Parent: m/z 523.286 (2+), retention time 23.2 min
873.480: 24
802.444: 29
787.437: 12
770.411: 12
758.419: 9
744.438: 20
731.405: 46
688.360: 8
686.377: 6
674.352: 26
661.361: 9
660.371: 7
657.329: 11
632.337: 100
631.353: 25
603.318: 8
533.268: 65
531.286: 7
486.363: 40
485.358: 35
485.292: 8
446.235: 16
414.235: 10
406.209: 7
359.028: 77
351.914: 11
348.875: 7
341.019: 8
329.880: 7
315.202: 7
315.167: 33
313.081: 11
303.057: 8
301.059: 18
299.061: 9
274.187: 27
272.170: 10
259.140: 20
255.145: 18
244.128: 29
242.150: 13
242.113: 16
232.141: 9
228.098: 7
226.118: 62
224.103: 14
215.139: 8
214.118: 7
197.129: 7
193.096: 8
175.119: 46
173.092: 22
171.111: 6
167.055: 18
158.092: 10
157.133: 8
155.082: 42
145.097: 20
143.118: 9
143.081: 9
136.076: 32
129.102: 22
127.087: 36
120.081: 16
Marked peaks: int. AA 143.081; int. AV-CO 143.118; a2 145.097; b2-H2O 155.082; y1-NH3 158.092; int. AV 171.111; b2 173.092; y1 175.119; b3-H2O 226.118; int. AAV 242.150; b3 244.128; y2-NH3 255.145; y2 272.170; b4 315.167; b5 414.235; y4 446.235; y5 533.268; y6 632.337; y7 731.405; y8 802.444; y9 873.480
Call: ATAAVVSSSPR (99%)
Modified residues: none
Calculated monoisotopic mass: 1044.5564 Da
Matched intensity: 48%
Bond coverage: 8 of 10
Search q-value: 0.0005
From protein: Uncharacterized protein (PTSG_09997, F2UP74)
Protein positions: 455-465
Protein's organism: Salpingoeca rosetta
Precursor neutral mass: 1044.557 Da
Residues whose order the peaks leave open: A1-T2

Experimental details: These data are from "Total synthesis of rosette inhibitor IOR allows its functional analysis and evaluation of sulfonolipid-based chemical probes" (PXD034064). The study examines the function and protein binding partners of the bacterial sulfonolipid IOR-1A, an inhibitor of rosette formation in the choanoflagellate Salpingoeca rosetta. Synthetic photoaffinity IOR probes were applied to live cells or lysates of S. rosetta and of the bacteria Algoriphagus machipongonensis and Echinicola pacifica. After UV crosslinking, probe-bound proteins were enriched and identified by chemical proteomics. Proteins were cut into peptides with trypsin.